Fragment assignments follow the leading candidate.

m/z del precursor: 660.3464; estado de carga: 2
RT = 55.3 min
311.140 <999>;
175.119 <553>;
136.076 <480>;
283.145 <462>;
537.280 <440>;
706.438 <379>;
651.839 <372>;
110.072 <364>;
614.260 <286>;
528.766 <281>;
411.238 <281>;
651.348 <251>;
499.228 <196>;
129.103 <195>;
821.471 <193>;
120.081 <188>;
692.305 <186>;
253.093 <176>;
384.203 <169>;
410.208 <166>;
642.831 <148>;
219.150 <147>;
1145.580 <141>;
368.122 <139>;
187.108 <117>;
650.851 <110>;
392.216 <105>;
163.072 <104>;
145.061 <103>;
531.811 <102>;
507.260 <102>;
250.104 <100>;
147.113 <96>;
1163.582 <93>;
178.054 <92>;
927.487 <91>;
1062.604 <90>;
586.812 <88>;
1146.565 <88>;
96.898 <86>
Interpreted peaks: y(1) (175.119) | y(5) (706.438) | y(6) (821.471) | y(6)++ (411.238) | y(8)++ (537.280) | y(9)++ (586.812) | b(3) (384.203) | b(4) (499.228) | b(5) (614.260) | b(9) (1145.580) | y(8)-NH3++ (528.766) | a(2) (219.150) | p-H2O++ (651.348) | p-NH3++ (651.839) | int HD (253.093) | int HDN[Deamidated] (368.122) | imm. H (110.072) | imm. F (120.081) | imm. Y (136.076)
Possible peptides:
- FVHDN[Deamidated]YVIRR: very high, 99%
Elemental formula: C60H90N18O16 | Calculated monoisotopic mass: 1318.6782 Da | Error: +0.0 ppm | Share of listed intensity explained: 59% | Cleavages seen: 6 of 9 | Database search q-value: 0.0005 | Organism: Mus musculus | Neutral mass: 1318.678 Da

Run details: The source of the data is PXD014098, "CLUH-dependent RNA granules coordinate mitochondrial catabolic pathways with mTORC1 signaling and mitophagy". Source species: Mus musculus. The peptides result from digestion with trypsin. Fragmentation by HCD; spectra measured on Q Exactive.